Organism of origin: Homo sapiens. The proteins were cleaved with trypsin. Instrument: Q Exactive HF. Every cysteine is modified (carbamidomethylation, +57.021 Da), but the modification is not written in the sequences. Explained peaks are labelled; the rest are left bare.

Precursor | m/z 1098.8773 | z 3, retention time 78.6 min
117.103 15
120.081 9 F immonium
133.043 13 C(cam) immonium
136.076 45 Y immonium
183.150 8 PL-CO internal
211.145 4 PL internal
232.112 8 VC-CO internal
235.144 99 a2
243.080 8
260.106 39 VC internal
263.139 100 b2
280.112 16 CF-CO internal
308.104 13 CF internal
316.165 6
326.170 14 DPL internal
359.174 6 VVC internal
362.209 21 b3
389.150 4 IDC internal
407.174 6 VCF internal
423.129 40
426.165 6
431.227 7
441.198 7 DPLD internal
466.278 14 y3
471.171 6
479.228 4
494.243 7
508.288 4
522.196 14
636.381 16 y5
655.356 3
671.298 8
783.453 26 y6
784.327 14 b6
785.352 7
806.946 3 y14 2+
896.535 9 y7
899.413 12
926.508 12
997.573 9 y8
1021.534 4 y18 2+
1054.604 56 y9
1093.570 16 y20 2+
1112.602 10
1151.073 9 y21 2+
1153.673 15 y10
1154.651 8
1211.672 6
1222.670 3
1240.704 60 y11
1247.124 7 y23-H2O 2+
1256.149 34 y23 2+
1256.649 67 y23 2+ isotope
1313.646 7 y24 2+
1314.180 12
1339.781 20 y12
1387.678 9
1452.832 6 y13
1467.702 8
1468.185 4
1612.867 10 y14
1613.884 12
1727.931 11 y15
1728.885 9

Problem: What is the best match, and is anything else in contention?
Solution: {"YVVCFDPLDGSSNIDCLVSVGTIFGIYRK": "firm, 99%"}